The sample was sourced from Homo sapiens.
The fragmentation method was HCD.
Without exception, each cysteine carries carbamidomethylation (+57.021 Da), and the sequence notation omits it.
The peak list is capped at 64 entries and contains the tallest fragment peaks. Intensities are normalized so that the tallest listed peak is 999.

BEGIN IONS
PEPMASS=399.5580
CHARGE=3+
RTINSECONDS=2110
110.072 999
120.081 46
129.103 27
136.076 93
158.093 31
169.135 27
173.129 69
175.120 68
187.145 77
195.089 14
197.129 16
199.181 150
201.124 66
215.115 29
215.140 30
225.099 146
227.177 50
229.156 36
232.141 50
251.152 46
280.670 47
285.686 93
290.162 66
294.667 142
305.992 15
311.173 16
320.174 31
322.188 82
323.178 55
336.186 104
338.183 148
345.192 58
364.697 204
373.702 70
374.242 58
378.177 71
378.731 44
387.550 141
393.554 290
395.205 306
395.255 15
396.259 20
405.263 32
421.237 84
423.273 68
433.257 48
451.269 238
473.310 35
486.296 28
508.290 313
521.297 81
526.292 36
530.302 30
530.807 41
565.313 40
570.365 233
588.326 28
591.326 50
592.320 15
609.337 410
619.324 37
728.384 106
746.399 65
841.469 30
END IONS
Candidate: HSLLHTLYGR (prob. 99%)
Modifications: none; Intensity explained: 79%; From protein: Succinate dehydrogenase [ubiquinone] flavoprotein subunit, mitochondrial (SDHA, P31040); Protein's organism: Homo sapiens; Stretches of unproven order: none
Fragment assignments: 110.072 -> imm. H | 136.076 -> imm. Y | 158.093 -> y1-NH3 | 173.129 -> SL-CO internal | 175.120 -> y1 | 187.145 -> TL-CO internal | 197.129 -> TL-H2O internal | 199.181 -> LL-CO internal | 201.124 -> SL internal | 215.115 -> y2-NH3 | 215.140 -> TL internal | 225.099 -> b2 | 227.177 -> LL internal | 232.141 -> y2 | 251.152 -> LH internal | 294.667 -> b5^2 | 320.174 -> b3-H2O | 336.186 -> b6-H2O^2 | 338.183 -> b3 | 345.192 -> b6^2 | 364.697 -> y6-H2O^2 | 373.702 -> y6^2 | 378.177 -> y3-NH3 | 393.554 -> p-H2O^3 | 395.205 -> y3 | 421.237 -> y7-H2O^2 | 423.273 -> a4 | 433.257 -> b4-H2O | 451.269 -> b4 | 508.290 -> y4 | 521.297 -> y9-H2O^2 | 530.302 -> y9^2 | 588.326 -> b5 | 591.326 -> y5-H2O | 609.337 -> y5 | 728.384 -> y6-H2O | 746.399 -> y6 | 841.469 -> y7-H2O